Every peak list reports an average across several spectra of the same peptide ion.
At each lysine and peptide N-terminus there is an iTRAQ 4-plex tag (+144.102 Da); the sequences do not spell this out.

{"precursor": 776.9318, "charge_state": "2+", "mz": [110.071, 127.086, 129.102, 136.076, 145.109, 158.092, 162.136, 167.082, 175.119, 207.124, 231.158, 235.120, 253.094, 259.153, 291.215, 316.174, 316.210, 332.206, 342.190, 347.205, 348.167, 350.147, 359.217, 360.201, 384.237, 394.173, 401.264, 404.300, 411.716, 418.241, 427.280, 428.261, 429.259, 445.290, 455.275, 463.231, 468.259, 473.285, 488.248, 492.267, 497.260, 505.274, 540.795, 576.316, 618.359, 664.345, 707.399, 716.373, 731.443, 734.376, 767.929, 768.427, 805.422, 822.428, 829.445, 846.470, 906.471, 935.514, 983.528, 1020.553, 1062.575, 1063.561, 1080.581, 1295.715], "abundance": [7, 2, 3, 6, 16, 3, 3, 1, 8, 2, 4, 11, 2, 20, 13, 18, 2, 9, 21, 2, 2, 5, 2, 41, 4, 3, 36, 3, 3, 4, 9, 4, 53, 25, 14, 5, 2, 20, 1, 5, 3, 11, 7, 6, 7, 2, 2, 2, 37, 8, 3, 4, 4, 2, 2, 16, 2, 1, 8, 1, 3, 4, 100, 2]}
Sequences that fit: {"NTIPHDLISAATR": "99%"}
Modifications: only the fixed ones | Calculated monoisotopic mass: 1551.8491 Da | Intensity explained: 70%
Interpreted peaks: 110.071 -> immonium H, 145.109 -> tag ion, 158.092 -> y1-17, 175.119 -> y1, 207.124 -> int PH-28, 231.158 -> a1, 235.120 -> int PH, 253.094 -> int HD, 259.153 -> b1, 332.206 -> a2, 342.190 -> b2-18, 347.205 -> y3, 350.147 -> int PHD, 360.201 -> b2, 411.716 -> b6(2+), 418.241 -> y4, 445.290 -> a3, 455.275 -> b3-18, 463.231 -> int IPHD, 468.259 -> b7(2+), 473.285 -> b3, 488.248 -> y5-17, 492.267 -> y9(2+), 505.274 -> y5, 540.795 -> y10(2+), 576.316 -> int PHDLI, 618.359 -> y6, 707.399 -> b5, 731.443 -> y7, 767.929 -> parent-18(2+), 768.427 -> parent-17(2+), 822.428 -> b6, 829.445 -> y8-17, 846.470 -> y8, 935.514 -> b7, 983.528 -> y9, 1062.575 -> y10-18, 1063.561 -> y10-17, 1080.581 -> y10

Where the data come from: organism=Plasmodium falciparum. Fragmentation mode: HCD.